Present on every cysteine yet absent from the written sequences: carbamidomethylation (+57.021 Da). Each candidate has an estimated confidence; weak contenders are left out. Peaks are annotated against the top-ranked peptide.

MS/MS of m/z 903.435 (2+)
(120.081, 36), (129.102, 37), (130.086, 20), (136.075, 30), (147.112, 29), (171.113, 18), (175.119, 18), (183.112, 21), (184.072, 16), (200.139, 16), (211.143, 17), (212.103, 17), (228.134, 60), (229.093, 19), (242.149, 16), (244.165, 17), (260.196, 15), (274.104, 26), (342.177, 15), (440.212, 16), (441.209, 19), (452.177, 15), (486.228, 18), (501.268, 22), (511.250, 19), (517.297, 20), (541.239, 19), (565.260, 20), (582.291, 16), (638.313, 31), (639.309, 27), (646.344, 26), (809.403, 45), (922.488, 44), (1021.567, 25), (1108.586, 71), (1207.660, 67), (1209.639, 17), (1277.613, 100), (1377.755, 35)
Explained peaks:
  147.112 y1 +K
  638.313 y6
  1277.613 y12
  639.309 y12²⁺
  129.102 y1-H2O
  130.086 y1-NH3
  212.103 b3-H2O
  511.250 b6-H2O
  242.149 int(AVA)
  274.104 int(SEG)
  541.239 int(PEGWA)
  120.081 F immonium
Proposed sequence: AASEGLPEGWAVAFDASK [0.60]; another sequence or form [0.40]
Measured neutral mass: 1804.855 Da
Likely interfering peptide: LNNSGIVSVLYEQELK, 2+, precursor 903.49. Ions: b2 228.134, y2 260.196, b3 342.177, b5 486.228, y4 517.297, y5 646.344, y6 809.403, y7 922.488, y9 1108.586, y10 1207.660, y12 1377.755

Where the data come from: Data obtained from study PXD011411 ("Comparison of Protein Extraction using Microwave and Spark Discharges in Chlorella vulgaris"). The sample material stems from Chlorella vulgaris. Conditions of this sample: material: whole cells; treatment: spark discharge; extract: pellet; time: directly processed. Protein digestion was performed with trypsin. Setup: Q Exactive, HCD.